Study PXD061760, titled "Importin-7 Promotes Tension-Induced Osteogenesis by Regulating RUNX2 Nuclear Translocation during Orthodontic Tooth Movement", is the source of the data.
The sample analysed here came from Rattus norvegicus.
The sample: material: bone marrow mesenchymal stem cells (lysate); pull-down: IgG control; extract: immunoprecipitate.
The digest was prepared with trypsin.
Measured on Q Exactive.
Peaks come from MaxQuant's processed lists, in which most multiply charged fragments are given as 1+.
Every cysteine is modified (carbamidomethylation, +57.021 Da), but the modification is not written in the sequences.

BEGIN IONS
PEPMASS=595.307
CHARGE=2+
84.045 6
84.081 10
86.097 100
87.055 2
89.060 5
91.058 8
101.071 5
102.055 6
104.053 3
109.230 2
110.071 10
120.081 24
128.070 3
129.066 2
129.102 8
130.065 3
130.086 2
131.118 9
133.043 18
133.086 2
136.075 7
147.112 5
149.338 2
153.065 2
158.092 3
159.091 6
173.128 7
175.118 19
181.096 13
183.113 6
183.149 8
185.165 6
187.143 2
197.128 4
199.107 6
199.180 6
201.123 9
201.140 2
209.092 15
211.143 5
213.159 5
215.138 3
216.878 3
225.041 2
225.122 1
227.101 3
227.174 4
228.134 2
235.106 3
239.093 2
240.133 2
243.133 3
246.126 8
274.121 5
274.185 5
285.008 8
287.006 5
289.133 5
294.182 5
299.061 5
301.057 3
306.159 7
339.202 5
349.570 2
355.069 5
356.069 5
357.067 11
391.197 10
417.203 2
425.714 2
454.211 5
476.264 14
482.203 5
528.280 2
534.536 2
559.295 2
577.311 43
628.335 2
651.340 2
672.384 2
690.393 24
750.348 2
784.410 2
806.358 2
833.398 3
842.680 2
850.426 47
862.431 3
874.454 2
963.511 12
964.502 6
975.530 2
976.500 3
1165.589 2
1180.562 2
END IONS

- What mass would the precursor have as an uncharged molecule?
  (m/z − 1.00728) × 2 = 1188.599 Da.

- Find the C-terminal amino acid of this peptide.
  R, that is, arginine.

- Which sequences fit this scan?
  EPICLTGIMR
Probability: 99%

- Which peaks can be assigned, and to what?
  imm(L/I): 86.10
y7: 850.43
y5: 577.31
y6: 690.39
y1: 175.12
imm(C(cam)): 133.04
b2-H2O: 209.09
y4: 476.26
y8: 963.51
int. IC-CO: 246.13
int. PI-CO: 183.15
y2: 306.16
imm(E-H2O): 84.05
a1: 102.06
a2: 199.11
y2-NH3: 289.13
b4-H2O: 482.20
int. IC: 274.12
int. PI: 211.14
int. LT-H2O: 197.13
y7-NH3: 833.40
b2: 227.10
imm(M): 104.05
int. LT: 215.14
y1-NH3: 158.09
y7-NH3++: 417.20
y6-H2O: 672.38
int. LT-CO: 187.14
y7++: 425.71
y5-H2O: 559.30